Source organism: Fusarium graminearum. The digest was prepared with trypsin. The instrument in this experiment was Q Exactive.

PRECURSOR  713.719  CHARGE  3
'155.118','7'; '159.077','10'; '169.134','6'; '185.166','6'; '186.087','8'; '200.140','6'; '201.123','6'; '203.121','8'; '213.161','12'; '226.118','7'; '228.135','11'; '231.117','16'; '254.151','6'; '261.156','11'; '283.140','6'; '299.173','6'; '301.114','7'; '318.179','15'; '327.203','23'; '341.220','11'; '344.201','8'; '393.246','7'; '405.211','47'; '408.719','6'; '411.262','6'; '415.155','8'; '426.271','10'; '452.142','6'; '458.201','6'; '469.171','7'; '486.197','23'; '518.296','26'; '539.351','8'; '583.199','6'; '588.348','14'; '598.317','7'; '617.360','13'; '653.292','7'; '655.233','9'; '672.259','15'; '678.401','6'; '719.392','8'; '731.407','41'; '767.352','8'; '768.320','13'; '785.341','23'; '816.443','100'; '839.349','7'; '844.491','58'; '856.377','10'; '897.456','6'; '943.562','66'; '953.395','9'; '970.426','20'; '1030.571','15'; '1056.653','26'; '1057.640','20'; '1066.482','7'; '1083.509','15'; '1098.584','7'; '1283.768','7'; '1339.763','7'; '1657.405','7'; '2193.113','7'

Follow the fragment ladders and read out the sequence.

The precursor m/z of 713.719 at charge 3+ translates to a neutral mass of 2138.135 Da.

y ladder from the C-terminus, baseline water + proton = 19.018:
y2 261.156: +242.138 = a gap, perhaps E + L/I, or K + N
y3 318.179: +57.023 = G
y4 405.211: +87.032 = S
y5 518.296: +113.085 = L/I
y6 617.360: +99.064 = V
y7 731.407: +114.047 = N
y8 844.491: +113.084 = L/I
y9 943.562: +99.071 = V
y10 1056.653: +113.091 = L/I
y12 1283.768: +227.115 = a gap, perhaps L/I + N, or Q + V
Taking the last y ion from MH+ leaves 855.37 = a gap, not read here

b series, reading in from the N-terminus, initial value a proton (1.007):
b? 301.114: +300.107 = a gap, perhaps H + Y, or N + W
b? 415.155: +114.041 = N
b? 486.197: +71.042 = A
b? 672.259: +186.062 = a gap, perhaps W, or A + D, or E + G
b? 785.341: +113.082 = L/I
b? 856.377: +71.036 = A
b? 970.426: +114.049 = N
b? 1083.509: +113.083 = L/I

Partial sequence: [300.107]NA[186.062]LANLLVLNVLSG[242.138]. L = Leu or Ile.

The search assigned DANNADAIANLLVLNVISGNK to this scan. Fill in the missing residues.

Gap 300.107 -> DAN (300.107)
Gap 186.062 -> DA (186.064)
Gap 242.138 -> NK (242.138)
Peptide mass: 2138.133 Da (calculated).

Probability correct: 0.99
Ion assignments:
* 261.156 = y2+
* 318.179 = y3+
* 405.211 = y4+
* 518.296 = y5+
* 617.360 = y6+
* 731.407 = y7+
* 844.491 = y8+
* 943.562 = y9+
* 1056.653 = y10+
* 1283.768 = y12+
* 301.114 = b3+
* 415.155 = b4+
* 486.197 = b5+
* 672.259 = b7+
* 785.341 = b8+
* 856.377 = b9+
* 970.426 = b10+
* 1083.509 = b11+
* 469.171 = b5-NH3+
* 655.233 = b7-NH3+
* 768.320 = b8-NH3+
* 839.349 = b9-NH3+
* 953.395 = b10-NH3+
* 1066.482 = b11-NH3+
* 159.077 = a2+
* 458.201 = a5+
* 185.166 = internal-LV-CO
* 186.087 = internal-AN
* 200.140 = internal-NL-CO
* 201.123 = internal-IS
* 213.161 = internal-LV
* 228.135 = internal-NL
* 299.173 = internal-IAN
* 327.203 = internal-VLN
* 341.220 = internal-NLL
* 426.271 = internal-VLNV